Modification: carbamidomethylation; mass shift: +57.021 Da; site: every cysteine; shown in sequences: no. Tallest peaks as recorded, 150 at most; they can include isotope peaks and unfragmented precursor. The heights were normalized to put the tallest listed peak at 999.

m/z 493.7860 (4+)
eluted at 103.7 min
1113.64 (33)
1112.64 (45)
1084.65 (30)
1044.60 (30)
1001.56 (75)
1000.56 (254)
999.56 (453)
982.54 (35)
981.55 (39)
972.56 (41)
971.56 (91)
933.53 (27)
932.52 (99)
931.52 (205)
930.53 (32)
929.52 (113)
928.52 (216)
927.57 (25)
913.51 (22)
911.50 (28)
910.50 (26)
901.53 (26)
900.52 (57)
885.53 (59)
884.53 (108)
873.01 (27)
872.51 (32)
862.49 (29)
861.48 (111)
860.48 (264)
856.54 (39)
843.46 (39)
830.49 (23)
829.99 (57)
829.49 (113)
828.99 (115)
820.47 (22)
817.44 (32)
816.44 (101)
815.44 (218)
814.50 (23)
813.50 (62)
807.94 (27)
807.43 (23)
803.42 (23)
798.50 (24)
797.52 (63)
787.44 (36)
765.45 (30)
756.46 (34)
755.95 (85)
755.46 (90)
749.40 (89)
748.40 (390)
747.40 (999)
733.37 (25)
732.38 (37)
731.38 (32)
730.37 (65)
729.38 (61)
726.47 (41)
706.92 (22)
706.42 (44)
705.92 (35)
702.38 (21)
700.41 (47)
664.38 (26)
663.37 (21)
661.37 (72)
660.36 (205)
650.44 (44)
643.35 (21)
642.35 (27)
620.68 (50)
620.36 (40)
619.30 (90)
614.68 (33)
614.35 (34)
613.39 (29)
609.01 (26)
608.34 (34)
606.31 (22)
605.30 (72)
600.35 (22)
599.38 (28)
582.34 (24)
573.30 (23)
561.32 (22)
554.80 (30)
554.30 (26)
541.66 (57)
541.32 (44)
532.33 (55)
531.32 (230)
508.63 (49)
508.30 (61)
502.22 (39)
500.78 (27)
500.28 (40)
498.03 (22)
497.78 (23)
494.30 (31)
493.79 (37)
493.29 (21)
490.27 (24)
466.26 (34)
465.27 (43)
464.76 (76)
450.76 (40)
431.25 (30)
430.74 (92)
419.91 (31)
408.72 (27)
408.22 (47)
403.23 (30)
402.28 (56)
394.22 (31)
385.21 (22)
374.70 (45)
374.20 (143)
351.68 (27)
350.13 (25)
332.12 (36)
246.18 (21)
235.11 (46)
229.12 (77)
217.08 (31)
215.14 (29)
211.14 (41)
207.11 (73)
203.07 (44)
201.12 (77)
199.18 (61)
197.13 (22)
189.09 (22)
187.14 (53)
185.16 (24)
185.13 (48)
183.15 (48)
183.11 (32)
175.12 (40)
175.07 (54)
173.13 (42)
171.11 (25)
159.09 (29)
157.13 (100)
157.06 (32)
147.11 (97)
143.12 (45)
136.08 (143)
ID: LDSFVRPLLAISEERVK
Chance of being right: 0.99
Calculated monoisotopic mass: 1971.1153 Da; Explained intensity: 63%; Bonds covered: 14 of 16; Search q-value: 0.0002
Labelled peaks: 147.11 is y1, 246.18 is y2, 402.28 is y3, 531.32 is y4, 660.36 is y5, 747.40 is y6, 374.20 is y6 2+, 860.48 is y7, 430.74 is y7 2+, 931.52 is y8, 466.26 is y8 2+, 1044.60 is y9, 705.92 is y12 2+, 755.46 is y13 2+, 828.99 is y14 2+, 872.51 is y15 2+, 229.12 is b2, 815.44 is b7, 408.22 is b7 2+, 928.52 is b8, 464.76 is b8 2+, 1112.64 is b10, 913.51 is b16 2+, 642.35 is y5-H2O, 729.38 is y6-H2O, 730.37 is y6-NH3, 820.47 is y14-NH3 2+, 911.50 is b8-NH3, 201.12 is a2, 787.44 is a7, 900.52 is a8, 1084.65 is a10, 493.79 is prec 4+, 157.13 is int(LA-CO), 175.07 is int(DS-CO), 183.15 is int(PL-CO), 185.13 is int(LA), 189.09 is int(SE-CO), 203.07 is int(DS), 207.11 is int(SF-CO), 211.14 is int(PL), 217.08 is int(SE), 235.11 is int(SF), 332.12 is int(DSF-H2O), 350.13 is int(DSF), 490.27 is int(SFVR), 502.22 is int(SEER), 374.70 is y6 2+ isotope, 408.72 is b7 2+ isotope, 431.25 is y7 2+ isotope, 465.27 is b8 2+ isotope, 643.35 is y5-H2O isotope, 661.37 is y5 isotope, 706.42 is y12 2+ isotope, 706.92 is y12 2+ 2nd isotope, 731.38 is y6-NH3 isotope, 748.40 is y6 isotope, 749.40 is y6 2nd isotope, 755.95 is y13 2+ isotope, 756.46 is y13 2+ 2nd isotope, 816.44 is b7 isotope, 817.44 is b7 2nd isotope, 829.49 is y14 2+ isotope, 829.99 is y14 2+ 2nd isotope, 830.49 is y14 2+ 3rd isotope, 861.48 is y7 isotope, 862.49 is y7 2nd isotope, 873.01 is y15 2+ isotope, 901.53 is a8 isotope, 929.52 is b8 isotope, 930.53 is b8 2nd isotope, 932.52 is y8 isotope, 933.53 is y8 2nd isotope, 1113.64 is b10 isotope

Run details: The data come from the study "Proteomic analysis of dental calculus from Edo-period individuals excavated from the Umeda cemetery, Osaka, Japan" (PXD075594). Conditions of this sample: organism: Homo sapiens; material: dental calculus (archaeological). Proteolysis: trypsin. Tandem mass spectra were obtained on Q Exactive Plus by means of HCD fragmentation.